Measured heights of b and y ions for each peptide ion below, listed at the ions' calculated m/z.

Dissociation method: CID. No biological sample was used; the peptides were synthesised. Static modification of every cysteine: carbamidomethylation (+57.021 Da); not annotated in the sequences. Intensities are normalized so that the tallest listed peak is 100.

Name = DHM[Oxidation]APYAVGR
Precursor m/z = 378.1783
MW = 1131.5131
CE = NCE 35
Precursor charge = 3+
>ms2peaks
127.050 / 1% (b2++)
166.108 / 8% (y3++)
175.119 / 1% (y1)
201.627 / 13% (y4++)
232.140 / 33% (y2)
236.086 / 1% (b4++)
253.093 / 1% (b2)
283.158 / 1% (y5++)
284.613 / 14% (b5++)
331.209 / 63% (y3)
331.685 / 63% (y6++)
366.145 / 48% (b6++)
367.203 / 18% (y7++)
401.663 / 54% (b7++)
402.246 / 100% (y4)
440.721 / 1% (y8++)
451.197 / 39% (b8++)
471.166 / 17% (b4)
479.708 / 1% (b9++)
509.250 / 1% (y9++)
565.309 / 11% (y5)
568.218 / 9% (b5)
662.362 / 1% (y6)
731.282 / 12% (b6)
733.399 / 1% (y7)
802.319 / 8% (b7)
$$$$

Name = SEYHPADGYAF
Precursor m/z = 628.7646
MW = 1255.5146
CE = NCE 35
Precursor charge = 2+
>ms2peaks
217.082 / 2% (b2)
237.123 / 20% (y2)
343.151 / 1% (b6++)
380.145 / 1% (b3)
400.187 / 2% (y3)
429.175 / 5% (b8++)
439.196 / 1% (y8++)
457.208 / 4% (y4)
510.707 / 9% (b9++)
517.204 / 11% (b4)
520.727 / 4% (y9++)
546.225 / 100% (b10++)
572.235 / 4% (y5)
585.249 / 2% (y10++)
614.257 / 2% (b5)
643.272 / 1% (y6)
685.294 / 7% (b6)
740.325 / 12% (y7)
800.321 / 9% (b7)
857.342 / 8% (b8)
877.384 / 4% (y8)
1020.406 / 56% (b9)
1040.447 / 7% (y9)
1091.443 / 74% (b10)
$$$$

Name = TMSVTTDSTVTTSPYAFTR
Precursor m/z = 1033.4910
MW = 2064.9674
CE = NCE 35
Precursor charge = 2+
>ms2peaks
320.127 / 1% (b3)
419.196 / 2% (b4)
423.235 / 13% (y3)
494.272 / 12% (y4)
520.244 / 2% (b5)
522.261 / 1% (y9++)
621.291 / 3% (b6)
622.320 / 1% (y11++)
657.336 / 4% (y5)
723.349 / 6% (y13++)
736.318 / 7% (b7)
754.388 / 75% (y6)
823.350 / 5% (b8)
824.397 / 7% (y15++)
841.420 / 73% (y7)
873.931 / 3% (y16++)
917.447 / 10% (y17++)
924.398 / 5% (b9)
942.468 / 38% (y8)
1023.466 / 4% (b10)
1043.516 / 100% (y9)
1124.514 / 8% (b11)
1142.584 / 22% (y10)
1225.562 / 6% (b12)
1243.632 / 9% (y11)
1312.594 / 8% (b13)
1330.664 / 17% (y12)
1409.646 / 2% (b14)
1445.691 / 13% (y13)
1546.738 / 9% (y14)
1572.710 / 2% (b15)
1643.747 / 4% (b16)
1647.786 / 7% (y15)
1746.854 / 1% (y16)
1790.815 / 2% (b17)
1891.863 / 2% (b18)
$$$$

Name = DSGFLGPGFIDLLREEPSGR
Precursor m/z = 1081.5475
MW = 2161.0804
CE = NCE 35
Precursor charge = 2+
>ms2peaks
319.172 / 1% (y3)
407.156 / 1% (b4)
416.225 / 45% (y4)
520.240 / 2% (b5)
545.268 / 18% (y5)
577.262 / 1% (b6)
586.307 / 2% (y10++)
642.849 / 3% (y11++)
674.310 / 10% (y6)
674.314 / 10% (b7)
716.383 / 3% (y12++)
731.336 / 1% (b8)
744.894 / 2% (y13++)
744.896 / 2% (b14++)
793.420 / 24% (y14++)
821.931 / 22% (y15++)
830.411 / 2% (y7)
878.404 / 13% (b9)
878.473 / 13% (y16++)
922.465 / 2% (b17++)
943.496 / 5% (y8)
952.007 / 7% (y17++)
965.981 / 2% (b18++)
991.488 / 13% (b10)
994.492 / 3% (b19++)
1056.580 / 100% (y9)
1106.515 / 6% (b11)
1171.607 / 5% (y10)
1219.599 / 2% (b12)
1284.691 / 2% (y11)
1332.683 / 1% (b13)
1431.759 / 2% (y12)
1488.781 / 8% (y13)
1488.785 / 8% (b14)
1585.833 / 2% (y14)
1617.827 / 18% (b15)
1642.855 / 1% (y15)
1746.870 / 38% (b16)
1903.007 / 1% (y17)
1930.954 / 1% (b18)
1960.029 / 1% (y18)
1987.976 / 2% (b19)
$$$$

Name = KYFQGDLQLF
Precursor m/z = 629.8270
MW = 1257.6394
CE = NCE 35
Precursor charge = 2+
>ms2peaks
279.170 / 31% (y2)
292.166 / 1% (b2)
370.174 / 7% (b6++)
407.229 / 6% (y3)
426.716 / 1% (b7++)
439.234 / 17% (b3)
490.745 / 12% (b8++)
520.313 / 7% (y4)
547.287 / 100% (b9++)
567.293 / 17% (b4)
692.361 / 10% (y6)
739.341 / 9% (b6)
820.420 / 11% (y7)
852.425 / 19% (b7)
967.488 / 7% (y8)
980.484 / 59% (b8)
1093.568 / 30% (b9)
1130.552 / 1% (y9)
$$$$

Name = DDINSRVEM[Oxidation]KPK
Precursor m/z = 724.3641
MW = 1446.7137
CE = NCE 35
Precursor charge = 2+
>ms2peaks
231.061 / 1% (b2)
244.166 / 17% (y2)
344.145 / 4% (b3)
372.261 / 2% (y3)
374.207 / 1% (y6++)
400.698 / 1% (b7++)
452.258 / 1% (y7++)
458.188 / 2% (b4)
495.774 / 4% (y8++)
519.296 / 18% (y4)
545.220 / 10% (b5)
552.795 / 10% (y9++)
602.785 / 13% (b10++)
609.337 / 100% (y10++)
648.339 / 5% (y5)
651.311 / 24% (b11++)
666.851 / 59% (y11++)
701.321 / 15% (b6)
747.407 / 8% (y6)
800.390 / 5% (b7)
903.508 / 3% (y7)
929.432 / 36% (b8)
990.540 / 4% (y8)
1076.468 / 15% (b9)
1104.583 / 2% (y9)
1204.563 / 52% (b10)
1301.615 / 1% (b11)
1332.694 / 1% (y11)
$$$$

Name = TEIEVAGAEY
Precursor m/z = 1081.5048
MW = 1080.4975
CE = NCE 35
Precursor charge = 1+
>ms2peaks
311.124 / 1% (y2)
344.182 / 1% (b3)
382.161 / 1% (y3)
439.182 / 1% (y4)
473.224 / 4% (b4)
510.219 / 7% (y5)
572.293 / 10% (b5)
609.288 / 8% (y6)
643.330 / 16% (b6)
700.351 / 10% (b7)
738.330 / 5% (y7)
771.388 / 58% (b8)
851.415 / 5% (y8)
900.431 / 100% (b9)
$$$$

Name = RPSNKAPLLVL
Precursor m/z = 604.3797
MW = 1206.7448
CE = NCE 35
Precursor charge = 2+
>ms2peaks
231.170 / 1% (y2)
254.161 / 2% (b2)
292.169 / 1% (b5++)
327.688 / 1% (b6++)
341.193 / 1% (b3)
344.254 / 1% (y3)
376.214 / 1% (b7++)
377.265 / 1% (y7++)
432.756 / 6% (b8++)
434.287 / 1% (y8++)
455.236 / 3% (b4)
457.338 / 1% (y4)
477.803 / 1% (y9++)
489.298 / 31% (b9++)
526.329 / 1% (y10++)
538.832 / 100% (b10++)
554.391 / 7% (y5)
583.331 / 7% (b5)
625.428 / 1% (y6)
654.368 / 20% (b6)
751.421 / 1% (b7)
753.523 / 7% (y7)
864.505 / 6% (b8)
867.566 / 2% (y8)
954.598 / 1% (y9)
977.589 / 5% (b9)
1051.651 / 1% (y10)
1076.657 / 1% (b10)
$$$$

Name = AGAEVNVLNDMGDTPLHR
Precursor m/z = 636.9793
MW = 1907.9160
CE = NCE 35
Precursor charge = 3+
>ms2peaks
200.103 / 2% (b3)
213.135 / 1% (y3++)
261.661 / 1% (y4++)
312.178 / 5% (y2)
312.185 / 5% (y5++)
329.146 / 7% (b4)
369.698 / 1% (y6++)
398.209 / 2% (y7++)
425.262 / 1% (y3)
428.214 / 8% (b5)
463.729 / 3% (y8++)
521.243 / 6% (y9++)
522.315 / 9% (y4)
542.257 / 3% (b6)
578.264 / 17% (y10++)
623.362 / 6% (y5)
634.806 / 1% (y11++)
641.325 / 1% (b7)
684.340 / 12% (y12++)
738.389 / 2% (y6)
741.362 / 100% (y13++)
754.409 / 4% (b8)
790.896 / 75% (y14++)
795.411 / 7% (y7)
855.417 / 34% (y15++)
867.909 / 1% (b17++)
868.452 / 1% (b9)
890.936 / 15% (y16++)
919.447 / 7% (y17++)
926.451 / 3% (y8)
983.479 / 3% (b10)
1041.478 / 2% (y9)
1114.520 / 1% (b11)
1155.521 / 1% (y10)
1171.541 / 1% (b12)
1268.605 / 1% (y11)
1286.568 / 1% (b13)
1387.616 / 1% (b14)
1597.753 / 1% (b16)
$$$$

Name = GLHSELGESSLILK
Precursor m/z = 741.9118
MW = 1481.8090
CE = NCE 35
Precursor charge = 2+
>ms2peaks
260.197 / 7% (y2)
308.172 / 14% (b3)
373.281 / 11% (y3)
395.204 / 12% (b4)
395.239 / 12% (y7++)
412.201 / 7% (b8++)
480.292 / 3% (y9++)
486.365 / 10% (y4)
499.233 / 1% (b10++)
524.246 / 18% (b5)
555.775 / 3% (b11++)
573.397 / 7% (y5)
588.330 / 1% (y11++)
637.330 / 31% (b6)
656.859 / 100% (y12++)
660.429 / 17% (y6)
668.859 / 5% (b13++)
694.352 / 9% (b7)
789.472 / 10% (y7)
823.394 / 11% (b8)
846.493 / 59% (y8)
910.427 / 5% (b9)
959.577 / 37% (y9)
997.458 / 5% (b10)
1088.620 / 18% (y10)
1110.543 / 8% (b11)
1175.652 / 42% (y11)
1223.627 / 22% (b12)
1312.711 / 1% (y12)
1336.711 / 10% (b13)
$$$$

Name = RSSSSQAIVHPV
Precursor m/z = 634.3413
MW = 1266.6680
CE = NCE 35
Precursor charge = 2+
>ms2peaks
215.139 / 23% (y2)
244.140 / 1% (b2)
317.151 / 1% (b6++)
318.197 / 1% (y6++)
331.172 / 1% (b3)
352.198 / 13% (y3)
382.227 / 1% (y7++)
409.212 / 9% (b8++)
418.204 / 1% (b4)
425.743 / 1% (y8++)
451.266 / 3% (y4)
458.746 / 6% (b9++)
469.259 / 1% (y9++)
505.237 / 7% (b5)
512.775 / 1% (y10++)
527.275 / 100% (b10++)
556.291 / 1% (y11++)
564.350 / 1% (y5)
575.802 / 8% (b11++)
704.332 / 8% (b7)
763.446 / 1% (y7)
817.416 / 24% (b8)
850.478 / 1% (y8)
916.485 / 85% (b9)
937.510 / 1% (y9)
1024.542 / 1% (y10)
1053.544 / 57% (b10)
1111.574 / 1% (y11)
1150.596 / 1% (b11)
$$$$

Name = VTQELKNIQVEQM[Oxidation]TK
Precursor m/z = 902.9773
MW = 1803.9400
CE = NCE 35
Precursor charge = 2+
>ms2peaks
395.196 / 4% (y3)
407.227 / 3% (b7++)
440.216 / 3% (y7++)
458.225 / 8% (b4)
523.254 / 11% (y4)
553.779 / 8% (y9++)
571.309 / 12% (b5)
577.332 / 1% (b10++)
641.854 / 100% (b11++)
652.297 / 20% (y5)
674.369 / 5% (y11++)
699.404 / 4% (b6)
705.883 / 1% (b12++)
738.890 / 4% (y12++)
751.365 / 12% (y6)
802.919 / 5% (y13++)
813.446 / 6% (b7)
829.925 / 2% (b14++)
853.443 / 6% (y14++)
879.424 / 12% (y7)
926.531 / 10% (b8)
992.508 / 14% (y8)
1054.589 / 10% (b9)
1106.551 / 38% (y9)
1153.658 / 18% (b10)
1234.646 / 18% (y10)
1282.700 / 9% (b11)
1347.730 / 12% (y11)
1410.759 / 4% (b12)
1476.773 / 5% (y12)
1557.794 / 1% (b13)
1604.831 / 1% (y13)
$$$$

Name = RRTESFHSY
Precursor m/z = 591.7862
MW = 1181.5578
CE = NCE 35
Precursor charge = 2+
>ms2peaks
182.081 / 2% (y1)
269.113 / 7% (y2)
272.154 / 1% (b4++)
313.210 / 9% (b2)
385.161 / 1% (y6++)
389.204 / 6% (b6++)
406.172 / 16% (y3)
414.257 / 10% (b3)
435.685 / 35% (y7++)
457.733 / 100% (b7++)
501.249 / 85% (b8++)
513.736 / 2% (y8++)
543.300 / 12% (b4)
553.241 / 11% (y4)
630.332 / 1% (b5)
640.273 / 26% (y5)
769.315 / 3% (y6)
777.400 / 10% (b6)
870.363 / 9% (y7)
914.459 / 2% (b7)
1001.491 / 1% (b8)
1026.464 / 3% (y8)
$$$$

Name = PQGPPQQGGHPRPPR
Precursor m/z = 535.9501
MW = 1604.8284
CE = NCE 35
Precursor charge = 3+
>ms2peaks
175.119 / 1% (y1)
226.119 / 9% (b2)
263.166 / 1% (y4++)
272.172 / 1% (y2)
283.140 / 3% (b3)
311.693 / 2% (y5++)
369.224 / 1% (y3)
380.193 / 1% (b4)
380.222 / 1% (y6++)
408.733 / 1% (y7++)
437.244 / 2% (y8++)
477.246 / 1% (b5)
492.736 / 2% (b10++)
501.273 / 3% (y9++)
525.326 / 4% (y4)
541.262 / 1% (b11++)
565.302 / 2% (y10++)
605.304 / 1% (b6)
613.829 / 6% (y11++)
619.313 / 1% (b12++)
622.378 / 1% (y5)
662.355 / 19% (y12++)
667.839 / 1% (b13++)
690.866 / 100% (y13++)
716.366 / 1% (b14++)
733.363 / 1% (b7)
754.895 / 6% (y14++)
759.437 / 1% (y6)
790.384 / 1% (b8)
847.406 / 1% (b9)
873.480 / 1% (y8)
984.465 / 1% (b10)
1001.539 / 1% (y9)
1129.597 / 1% (y10)
1226.650 / 1% (y11)
$$$$